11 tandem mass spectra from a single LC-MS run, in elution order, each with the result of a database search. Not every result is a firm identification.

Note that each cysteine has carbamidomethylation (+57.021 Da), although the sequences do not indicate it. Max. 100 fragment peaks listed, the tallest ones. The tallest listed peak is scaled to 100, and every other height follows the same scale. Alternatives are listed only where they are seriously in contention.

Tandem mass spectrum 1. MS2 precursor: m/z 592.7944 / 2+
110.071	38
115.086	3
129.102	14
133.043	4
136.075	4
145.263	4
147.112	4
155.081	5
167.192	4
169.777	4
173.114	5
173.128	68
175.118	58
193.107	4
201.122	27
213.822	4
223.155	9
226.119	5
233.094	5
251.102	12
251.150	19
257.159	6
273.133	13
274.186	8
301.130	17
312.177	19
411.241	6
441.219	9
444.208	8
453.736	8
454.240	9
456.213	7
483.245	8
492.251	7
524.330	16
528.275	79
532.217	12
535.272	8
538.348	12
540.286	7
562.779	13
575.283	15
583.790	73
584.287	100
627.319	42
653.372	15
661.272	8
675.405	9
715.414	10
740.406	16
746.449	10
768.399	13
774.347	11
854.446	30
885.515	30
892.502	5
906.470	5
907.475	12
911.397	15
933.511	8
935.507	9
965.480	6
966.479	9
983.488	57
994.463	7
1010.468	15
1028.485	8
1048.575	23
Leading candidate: EMRDELHVR (very high, 99%)
PTMs: none; Elemental formula: C48H81N17O16S; Precursor error: -2.1 ppm; Stretches of unproven order: M2-R3
Annotation:
prec-NH3++ 584.287
y8++ 528.275
prec-H2O++ 583.790
y1+ 175.118
imm(H) 110.071
int. LH 251.150
y4+ 524.330
b7+ 911.397
b8+ 1010.468
y5+ 653.372
y6+ 768.399
b4+ 532.217
y7-NH3+ 907.475
b6+ 774.347
y7-NH3++ 454.240
int. LH-CO 223.155
y2+ 274.186
b5+ 661.272
b7++ 456.213
y3+ 411.241
y2-NH3+ 257.159
a2+ 233.094
Likely also present: TVENLSVEHR [z=2] - b2+ 201.122, y2+ 312.177, y3+ 441.219, b4+ 444.208, y4+ 540.286, y5+ 627.319, y6+ 740.406, y7+ 854.446, y8+ 983.488

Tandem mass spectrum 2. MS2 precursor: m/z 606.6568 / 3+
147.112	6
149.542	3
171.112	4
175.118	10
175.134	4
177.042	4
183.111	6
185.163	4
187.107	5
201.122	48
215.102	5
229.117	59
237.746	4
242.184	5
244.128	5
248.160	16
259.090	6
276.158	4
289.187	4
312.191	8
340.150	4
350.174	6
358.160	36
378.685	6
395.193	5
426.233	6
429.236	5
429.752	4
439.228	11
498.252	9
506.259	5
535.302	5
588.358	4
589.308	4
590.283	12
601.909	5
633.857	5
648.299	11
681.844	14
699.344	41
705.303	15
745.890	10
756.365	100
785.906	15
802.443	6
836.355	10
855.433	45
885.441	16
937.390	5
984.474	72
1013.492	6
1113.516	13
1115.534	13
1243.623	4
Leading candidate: DVLKGESAASEIRVDTK (high, 90%)
PTMs: none; Elemental formula: C76H132N22O29; Precursor error: -2.5 ppm; Stretches of unproven order: D1-V2, G5-D15
Annotation:
y2+ 248.160
b15++ 785.906
y13++ 681.844
y14++ 745.890
y1+ 147.112
b2+ 215.102
a2+ 187.107

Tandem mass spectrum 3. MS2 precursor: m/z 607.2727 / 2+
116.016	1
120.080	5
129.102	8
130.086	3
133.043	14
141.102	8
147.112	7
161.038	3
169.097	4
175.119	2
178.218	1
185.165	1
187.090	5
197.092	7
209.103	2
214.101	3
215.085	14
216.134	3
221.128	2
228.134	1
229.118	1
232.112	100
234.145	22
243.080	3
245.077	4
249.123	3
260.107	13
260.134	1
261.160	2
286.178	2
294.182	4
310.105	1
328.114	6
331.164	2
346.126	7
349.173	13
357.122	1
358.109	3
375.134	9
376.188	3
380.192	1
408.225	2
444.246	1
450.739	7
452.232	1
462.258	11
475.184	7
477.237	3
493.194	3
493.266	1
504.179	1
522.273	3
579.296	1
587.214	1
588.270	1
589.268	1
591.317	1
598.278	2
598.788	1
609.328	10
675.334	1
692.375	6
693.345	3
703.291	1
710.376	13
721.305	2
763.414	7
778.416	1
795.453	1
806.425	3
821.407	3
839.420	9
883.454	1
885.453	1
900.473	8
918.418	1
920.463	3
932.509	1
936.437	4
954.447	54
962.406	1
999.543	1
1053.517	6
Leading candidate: CVDETFLDSK (very high, 99%)
PTMs: only the fixed ones; Elemental formula: C51H80N12O20S; Precursor error: -2.0 ppm; Stretches of unproven order: none
Annotation:
a2+ 232.112
y8+ 954.447
y2+ 234.145
a1+ 133.043
y6+ 710.376
y3+ 349.173
b2+ 260.107
y4+ 462.258
y5+ 609.328
b3+ 375.134
y7+ 839.420
y1-H2O+ 129.102
y1+ 147.112
int. DET 346.126
int. DET-H2O 328.114
y9+ 1053.517
imm(F) 120.080
y8-H2O+ 936.437
int. DE 245.077
y1-NH3+ 130.086
y6-NH3+ 693.345
y2-H2O+ 216.134
int. TFLD 477.237
int. TF 249.123
y7-H2O+ 821.407
int. FLD 376.188
int. DETF 493.194
prec-H2O++ 598.278
int. TF-CO 221.128
y3-H2O+ 331.164
int. FL 261.160
b4+ 504.179
b8-H2O+ 962.406
b5-H2O+ 587.214
b3-H2O+ 357.122
y5-H2O+ 591.317
int. LD 229.118
y4-H2O+ 444.246

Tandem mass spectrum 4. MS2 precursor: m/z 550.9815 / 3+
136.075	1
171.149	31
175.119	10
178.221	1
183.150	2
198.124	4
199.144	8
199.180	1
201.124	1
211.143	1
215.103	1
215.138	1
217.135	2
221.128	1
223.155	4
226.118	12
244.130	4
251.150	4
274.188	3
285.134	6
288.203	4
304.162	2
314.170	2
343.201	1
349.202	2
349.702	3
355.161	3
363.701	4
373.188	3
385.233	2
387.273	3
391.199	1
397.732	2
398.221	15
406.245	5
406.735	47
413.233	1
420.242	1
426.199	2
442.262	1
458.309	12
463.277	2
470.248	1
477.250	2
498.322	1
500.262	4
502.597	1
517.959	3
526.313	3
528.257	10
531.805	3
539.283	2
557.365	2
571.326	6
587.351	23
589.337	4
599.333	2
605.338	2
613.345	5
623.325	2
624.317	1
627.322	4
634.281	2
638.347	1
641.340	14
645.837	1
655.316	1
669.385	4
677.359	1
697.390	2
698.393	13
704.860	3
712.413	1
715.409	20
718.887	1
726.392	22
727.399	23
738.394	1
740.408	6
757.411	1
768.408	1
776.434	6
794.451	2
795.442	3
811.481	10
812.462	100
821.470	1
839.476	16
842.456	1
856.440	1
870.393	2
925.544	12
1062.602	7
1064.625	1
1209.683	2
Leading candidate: VVDKFHIPQEALVR (very high, 99%)
PTMs: none; Elemental formula: C76H123N21O20; Precursor error: -1.6 ppm; Stretches of unproven order: none
Annotation:
y7+ 812.462
y7++ 406.735
a2+ 171.149
y5+ 587.351
b6+ 726.392
y6+ 715.409
b7+ 839.476
y7-NH3++ 398.221
a6+ 698.393
y4+ 458.309
y8+ 925.544
int. PQ 226.118
y1+ 175.119
a7+ 811.481
int. DKFH 528.257
b2+ 199.144
y9+ 1062.602
y13++ 776.434
b5-H2O+ 571.326
int. FH 285.134
int. HI 251.150
b6++ 363.701
y11++ 669.385
int. DK 244.130
b5+ 589.337
int. PQ-CO 198.124
int. HI-CO 223.155
int. PQE 355.161
y3+ 387.273
y7-NH3+ 795.442
y2+ 274.188
int. KFHI 526.313
y9++ 531.805
y13+++ 517.959
y7-H2O+ 794.451
b3+ 314.170
int. PQEAL 539.283
int. PQEA 426.199
y8++ 463.277
y7-H2O++ 397.732
int. IP-CO 183.150
y10+ 1209.683
y6-H2O++ 349.202
y6-H2O+ 697.390
y10++ 605.338
b7-H2O+ 821.470
int. VD 215.103
b11-NH3++ 624.317
int. DKF 391.199
int. PQEALV 638.347
b7++ 420.242
int. IP 211.143
b4+ 442.262

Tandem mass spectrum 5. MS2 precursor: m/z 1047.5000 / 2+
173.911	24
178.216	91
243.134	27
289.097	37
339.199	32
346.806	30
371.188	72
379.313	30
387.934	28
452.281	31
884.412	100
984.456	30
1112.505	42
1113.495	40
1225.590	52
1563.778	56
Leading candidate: LEQCPLQLNNPFNEYSK (high, 90%)
PTMs: only the fixed ones; Elemental formula: C92H140N24O30S; Precursor error: -1.6 ppm; Stretches of unproven order: L1-E2, P5-Q7, P11-K17
Annotation:
y7+ 884.412
b3+ 371.188
y13+ 1563.778
y10+ 1225.590
y9+ 1112.505
int. QC 289.097
b2+ 243.134

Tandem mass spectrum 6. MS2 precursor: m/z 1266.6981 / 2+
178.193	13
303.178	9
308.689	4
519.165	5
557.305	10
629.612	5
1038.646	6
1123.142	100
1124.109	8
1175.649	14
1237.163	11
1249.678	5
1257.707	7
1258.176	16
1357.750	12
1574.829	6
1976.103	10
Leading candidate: ATDLRPIYISVQPPSLHVLEQR (low, 60%)
Annotation:
y19++ 1123.142
prec-NH3++ 1258.176
y10+ 1175.649
b12+ 1357.750
y17+ 1976.103
b5+ 557.305
y2+ 303.178
prec-H2O++ 1257.707

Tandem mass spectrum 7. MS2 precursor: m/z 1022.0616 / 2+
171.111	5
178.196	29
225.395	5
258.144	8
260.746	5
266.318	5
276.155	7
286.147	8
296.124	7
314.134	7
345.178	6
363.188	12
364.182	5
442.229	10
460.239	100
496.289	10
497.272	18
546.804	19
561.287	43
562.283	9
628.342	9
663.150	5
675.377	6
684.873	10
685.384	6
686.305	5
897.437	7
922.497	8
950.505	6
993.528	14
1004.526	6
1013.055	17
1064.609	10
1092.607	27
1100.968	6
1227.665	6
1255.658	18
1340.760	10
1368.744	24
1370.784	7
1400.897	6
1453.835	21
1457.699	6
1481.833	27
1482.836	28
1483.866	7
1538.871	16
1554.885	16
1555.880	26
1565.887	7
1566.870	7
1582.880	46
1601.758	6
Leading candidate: REPLPSLEAVYLITPSEK as its M+1 isotope (high, 90%)
PTMs: none; Elemental formula: C93H152N22O29; Stretches of unproven order: R1-E2, P3-L4, P5-E8, E17-K18
Annotation:
y4+ 460.239
b14+ 1582.880
y5+ 561.287
b13+ iso1 1482.836
b13+ 1481.833
b10+ 1092.607
a14+ iso1 1555.880
b12+ 1368.744
a13+ 1453.835
b10++ 546.804
b11+ 1255.658
b9++ 497.272
prec-NH3++ 1013.055
a14+ 1554.885
b9+ 993.528
y3+ 363.188
b12++ 684.873
y4-H2O+ 442.229
a12+ 1340.760
b4+ 496.289
a10+ 1064.609
b11++ 628.342
y2-H2O+ 258.144
b2+ 286.147
b8+ 922.497
int. PSE-H2O 296.124
int. PSE 314.134
b14-NH3+ 1565.887
y2+ 276.155
a11+ 1227.665
y3-H2O+ 345.178
y8+ 950.505
int. AV 171.111

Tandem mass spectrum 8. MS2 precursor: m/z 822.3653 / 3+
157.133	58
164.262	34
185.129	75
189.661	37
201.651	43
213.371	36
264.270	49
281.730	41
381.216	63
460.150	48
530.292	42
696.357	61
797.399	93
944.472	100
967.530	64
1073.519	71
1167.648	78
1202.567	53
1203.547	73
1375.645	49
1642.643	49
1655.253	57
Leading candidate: AINPCSDTTMTAEEFTDTVFSK (high, 90%)
PTMs: only the fixed ones; Elemental formula: C104H161N25O40S2; Precursor error: -1.4 ppm; Stretches of unproven order: A1-I2, N3-A12, D17-V19, F20-K22
Annotation:
y8+ 944.472
y7+ 797.399
b2+ 185.129
y9+ 1073.519
y3+ 381.216
y6+ 696.357
a2+ 157.133
y10+ 1202.567
int. PCSD 460.150

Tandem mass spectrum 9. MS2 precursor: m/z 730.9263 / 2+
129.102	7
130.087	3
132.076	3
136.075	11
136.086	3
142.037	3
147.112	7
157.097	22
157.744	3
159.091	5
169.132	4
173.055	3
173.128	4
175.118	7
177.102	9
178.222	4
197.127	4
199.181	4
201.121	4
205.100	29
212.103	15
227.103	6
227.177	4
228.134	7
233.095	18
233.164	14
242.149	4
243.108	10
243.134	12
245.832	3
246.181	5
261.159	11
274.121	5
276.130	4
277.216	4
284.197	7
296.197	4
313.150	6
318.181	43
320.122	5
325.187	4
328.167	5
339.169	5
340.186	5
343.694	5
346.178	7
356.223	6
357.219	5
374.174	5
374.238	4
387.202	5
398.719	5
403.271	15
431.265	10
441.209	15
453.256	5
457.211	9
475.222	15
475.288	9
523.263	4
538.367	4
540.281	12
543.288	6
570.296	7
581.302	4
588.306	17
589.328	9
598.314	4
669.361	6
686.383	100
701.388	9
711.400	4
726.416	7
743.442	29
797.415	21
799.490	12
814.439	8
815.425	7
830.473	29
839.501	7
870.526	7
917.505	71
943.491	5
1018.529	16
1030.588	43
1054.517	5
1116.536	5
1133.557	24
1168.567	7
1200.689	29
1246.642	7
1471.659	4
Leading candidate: LFGLLSSPLSSLAR (very high, 99%)
PTMs: none; Elemental formula: C67H113N17O19; Precursor error: -1.2 ppm; Stretches of unproven order: L1-F2, P8-A13
Annotation:
y9+ 917.505
y10+ 1030.588
b3+ 318.181
y12+ 1200.689
y8+ 830.473
y7+ 743.442
a4+ 403.271
a2+ 233.164
b2+ 261.159
b4+ 431.265
y7-NH3+ 726.416
y1+ 175.118
int. GLL 284.197

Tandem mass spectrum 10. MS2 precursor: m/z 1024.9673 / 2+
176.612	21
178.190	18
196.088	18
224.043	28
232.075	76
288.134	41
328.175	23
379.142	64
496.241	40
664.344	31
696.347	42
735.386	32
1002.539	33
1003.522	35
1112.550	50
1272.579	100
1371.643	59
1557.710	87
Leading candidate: ACFLGEVCSLTDTVFSDK (high, 90%)
PTMs: only the fixed ones; Elemental formula: C88H137N21O31S2; Precursor error: -1.5 ppm; Stretches of unproven order: A1-C2, G5-E6, S9-D12, T13-V14, F15-K18
Annotation:
y11+ 1272.579
y14+ 1557.710
b2+ 232.075
b3+ 379.142
y12+ 1371.643
y10+ 1112.550
y6+ 696.347
y4+ 496.241

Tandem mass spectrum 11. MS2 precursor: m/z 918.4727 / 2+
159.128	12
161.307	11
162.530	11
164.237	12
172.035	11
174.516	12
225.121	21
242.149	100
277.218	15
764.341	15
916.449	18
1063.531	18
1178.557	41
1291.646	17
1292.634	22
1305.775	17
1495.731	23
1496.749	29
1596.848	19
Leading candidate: LQVGFIDFVCTFVYK (high, 90%)
PTMs: only the fixed ones; Elemental formula: C89H130N18O22S; Precursor error: -1.1 ppm; Stretches of unproven order: L1-Q2, G4-F5, V9-K15
Annotation:
b2+ 242.149
y9+ 1178.557
y12+ 1495.731
b2-NH3+ 225.121
y8+ 1063.531
y7+ 916.449
y10+ 1291.646

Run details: Derived from Homo sapiens. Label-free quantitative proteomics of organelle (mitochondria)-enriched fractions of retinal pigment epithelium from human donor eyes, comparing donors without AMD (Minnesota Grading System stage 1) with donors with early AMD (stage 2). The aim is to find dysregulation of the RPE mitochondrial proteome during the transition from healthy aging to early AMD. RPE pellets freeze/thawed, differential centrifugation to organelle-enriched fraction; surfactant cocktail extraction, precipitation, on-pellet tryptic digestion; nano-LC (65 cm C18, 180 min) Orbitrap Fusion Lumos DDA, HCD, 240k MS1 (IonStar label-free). Recorded for this sample: material: retinal pigment epithelium, organelle-enriched fraction; clinical group: early AMD (Minnesota Grading System stage 2). Proteins were digested with trypsin. Instrument used: Orbitrap Fusion Lumos.